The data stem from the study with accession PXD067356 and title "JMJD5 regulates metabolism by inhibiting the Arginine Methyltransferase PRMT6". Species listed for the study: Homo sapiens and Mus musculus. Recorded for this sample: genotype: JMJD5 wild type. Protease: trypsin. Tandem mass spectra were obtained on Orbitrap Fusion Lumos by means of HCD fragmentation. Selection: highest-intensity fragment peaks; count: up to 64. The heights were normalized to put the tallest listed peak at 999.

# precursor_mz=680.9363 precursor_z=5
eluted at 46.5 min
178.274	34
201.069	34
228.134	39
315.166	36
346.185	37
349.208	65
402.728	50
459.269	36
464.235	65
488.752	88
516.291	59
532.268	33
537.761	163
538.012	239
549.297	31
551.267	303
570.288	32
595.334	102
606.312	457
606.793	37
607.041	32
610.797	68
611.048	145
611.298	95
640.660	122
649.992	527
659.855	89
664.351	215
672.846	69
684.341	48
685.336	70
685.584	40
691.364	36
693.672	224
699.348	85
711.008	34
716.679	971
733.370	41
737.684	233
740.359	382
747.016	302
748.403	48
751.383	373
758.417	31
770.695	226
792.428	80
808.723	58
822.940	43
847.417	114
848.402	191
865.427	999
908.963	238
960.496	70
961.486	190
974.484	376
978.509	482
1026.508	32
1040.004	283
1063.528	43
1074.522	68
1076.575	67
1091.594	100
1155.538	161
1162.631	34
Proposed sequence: TQRPAHILNPHHLEGDMMC[Carbamidomethyl]ALLNSISDTTK
Chance of being right: 99%
Lower-ranked matches: none
Calculated monoisotopic mass: 3399.6486 Da | Share of listed intensity explained: 64% | Cleavages seen: 18 of 29 | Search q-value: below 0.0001 | Precursor neutral mass: 3399.645 Da | Stretches of unproven order: T1-H6, P10-L13, G15-D16, T28-K30
Interpreted peaks:
mz,ion
228.134,int. LN
315.166,int. LNS
346.185,b6^2+
349.208,y3
402.728,b7^2+
459.269,b8^2+
464.235,y4
516.291,b9^2+
551.267,y5
606.312,b16^3+
649.992,b17^3+
664.351,y6
691.364,b6
693.672,b18^3+
733.370,y7-H2O
747.016,b19^3+
751.383,y7
758.417,b13^2+
770.695,b20^3+
822.940,b14^2+
847.417,y8-H2O
848.402,y8-NH3
865.427,y8
908.963,b16^2+
960.496,y9-H2O
961.486,y9-NH3
974.484,b17^2+
978.509,y9
1040.004,b18^2+
1091.594,y10
1155.538,b20^2+
1162.631,y11